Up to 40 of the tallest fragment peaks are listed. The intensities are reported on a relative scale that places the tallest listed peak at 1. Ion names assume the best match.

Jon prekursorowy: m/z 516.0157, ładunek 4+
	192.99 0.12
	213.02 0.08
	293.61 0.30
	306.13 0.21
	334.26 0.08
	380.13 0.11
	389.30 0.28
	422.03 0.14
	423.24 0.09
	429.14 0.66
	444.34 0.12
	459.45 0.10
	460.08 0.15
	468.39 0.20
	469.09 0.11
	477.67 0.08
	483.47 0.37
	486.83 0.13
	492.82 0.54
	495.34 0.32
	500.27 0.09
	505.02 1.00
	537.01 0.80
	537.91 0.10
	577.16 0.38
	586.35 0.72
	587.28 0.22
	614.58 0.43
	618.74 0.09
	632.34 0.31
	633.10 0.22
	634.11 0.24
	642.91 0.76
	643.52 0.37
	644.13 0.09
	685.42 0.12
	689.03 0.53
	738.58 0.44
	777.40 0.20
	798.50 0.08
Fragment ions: 537.01: y(9)(2+) | 642.91: y(11)(2+) | 586.35: y(5) | 429.14: y(11)(3+) | 492.82: b(12)(3+) | 689.03: b(11)(2+) | 738.58: b(12)(2+) | 614.58: y(16)(3+) | 495.34: b(8)(2+) | 632.34: b(10)(2+) | 389.30: b(6)(2+) | 587.28: y(5) 13C | 306.13: a(2) | 777.40: b(6) | 468.39: y(8)(2+) | 422.03: b(10)(3+) | 192.99: a(1) | 685.42: y(6) | 444.34: b(3)-H2O | 334.26: b(2) | 798.50: y(7)
Sequence: [Carbamidomethyl]-YLKEGEPDHHIVPNVEK, 0.40 / YLKEGE[Carbamidomethyl]PDHHIVPNVEK, 0.10 / YLKE[Carbamidomethyl]GEPDHHIVPNVEK, 0.10 / YLK[Carbamidomethyl]EGEPDHHIVPNVEK, 0.05

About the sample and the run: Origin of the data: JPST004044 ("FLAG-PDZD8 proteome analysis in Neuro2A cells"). The sample comes from Mus musculus. Experimental condition: strain: Neuro2A; material: cells; extract: FLAG immunoprecipitate. The proteins had been digested by trypsin. Run on LTQ Orbitrap. Expect fragment mass errors of up to 0.5 m/z.